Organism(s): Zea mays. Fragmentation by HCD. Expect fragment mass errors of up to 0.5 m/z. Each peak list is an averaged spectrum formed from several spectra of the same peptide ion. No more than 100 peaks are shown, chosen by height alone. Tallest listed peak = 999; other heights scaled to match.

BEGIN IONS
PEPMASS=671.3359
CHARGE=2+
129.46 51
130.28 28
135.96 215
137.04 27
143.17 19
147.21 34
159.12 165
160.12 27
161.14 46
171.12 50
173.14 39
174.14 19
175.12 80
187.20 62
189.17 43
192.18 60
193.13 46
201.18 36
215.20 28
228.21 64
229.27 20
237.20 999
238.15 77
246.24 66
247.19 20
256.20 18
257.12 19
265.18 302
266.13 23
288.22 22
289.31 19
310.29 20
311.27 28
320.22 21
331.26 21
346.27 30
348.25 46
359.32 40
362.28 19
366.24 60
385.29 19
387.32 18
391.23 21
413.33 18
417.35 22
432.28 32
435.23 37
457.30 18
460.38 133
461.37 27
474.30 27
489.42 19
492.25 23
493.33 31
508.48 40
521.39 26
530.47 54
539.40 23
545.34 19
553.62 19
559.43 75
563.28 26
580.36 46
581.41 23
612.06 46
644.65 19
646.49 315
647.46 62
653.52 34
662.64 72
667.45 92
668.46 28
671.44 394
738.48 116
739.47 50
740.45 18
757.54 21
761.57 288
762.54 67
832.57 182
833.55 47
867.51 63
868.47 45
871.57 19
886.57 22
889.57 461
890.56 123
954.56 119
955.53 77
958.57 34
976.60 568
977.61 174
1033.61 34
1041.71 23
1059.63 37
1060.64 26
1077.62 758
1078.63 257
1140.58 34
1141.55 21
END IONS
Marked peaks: 175.12 y1 +R, 246.24 y2 +A, 359.32 y3 +L, 460.38 y4 +T, 559.43 y5 +V, 646.49 y6 +S, 761.57 y7 +D, 832.57 y8 +A, 889.57 y9 +G, 976.60 y10 +S, 1077.62 y11 +T, 539.40 y11²⁺, 265.18 b2 +TY, 366.24 b3 +T, 228.21 y2-H2O, 871.57 y9-H2O, 958.57 y10-H2O, 1059.63 y11-H2O, 348.25 b3-H2O, 435.23 b4-H2O, 492.25 b5-H2O, 563.28 b6-H2O, 237.20 a2, 135.96 imm(Y), 461.37 y4+i, 647.46 y6+i, 762.54 y7+i, 833.55 y8+i, 890.56 y9+i, 977.61 y10+i
Sequence: TYTSGADSVTLAR
Probability: 0.99
Other candidates: none
PTMs: none
Theoretical neutral mass: 1340.6572 Da
Intensity explained: 63%
Residues the ladder does not order: T1-Y2